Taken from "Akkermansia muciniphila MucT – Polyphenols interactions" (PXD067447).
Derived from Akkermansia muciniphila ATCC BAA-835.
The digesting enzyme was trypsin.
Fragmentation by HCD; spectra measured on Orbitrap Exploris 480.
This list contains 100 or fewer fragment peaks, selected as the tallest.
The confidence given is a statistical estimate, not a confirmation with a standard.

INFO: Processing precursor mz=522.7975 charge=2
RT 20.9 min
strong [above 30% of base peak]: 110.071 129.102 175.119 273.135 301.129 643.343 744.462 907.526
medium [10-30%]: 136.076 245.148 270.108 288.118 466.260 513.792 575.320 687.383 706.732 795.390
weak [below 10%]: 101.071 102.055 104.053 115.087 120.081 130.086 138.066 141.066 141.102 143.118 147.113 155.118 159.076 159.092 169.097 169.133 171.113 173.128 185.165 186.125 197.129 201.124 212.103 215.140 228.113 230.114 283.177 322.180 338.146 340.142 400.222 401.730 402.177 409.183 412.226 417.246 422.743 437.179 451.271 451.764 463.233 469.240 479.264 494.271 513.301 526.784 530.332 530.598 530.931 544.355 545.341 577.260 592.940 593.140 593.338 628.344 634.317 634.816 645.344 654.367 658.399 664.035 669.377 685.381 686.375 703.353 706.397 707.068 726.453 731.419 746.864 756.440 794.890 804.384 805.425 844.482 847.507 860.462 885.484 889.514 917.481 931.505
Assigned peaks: 102.055 -> imm. E | 110.071 -> imm. H | 136.076 -> imm. Y | 175.119 -> y1 | 197.129 -> int(TI-H2O) | 215.140 -> int(TI) | 273.135 -> a2 | 301.129 -> b2 | 400.222 -> y3-NH3 | 402.177 -> b3 | 417.246 -> y3 | 513.301 -> y4-NH3 | 513.792 -> parent-H2O^2 | 530.332 -> y4 | 628.344 -> b5 | 726.453 -> y6-H2O | 744.462 -> y6 | 889.514 -> y7-H2O | 907.526 -> y7
Peptide matches:
1) HYTILIER (prob. 99%)
Mods: none; Monoisotopic mass: 1043.5764 Da; Share of listed intensity explained: 45%; Bond coverage: 6 of 7; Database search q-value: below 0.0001; Species: Akkermansia muciniphila; Neutral mass: 1043.580 Da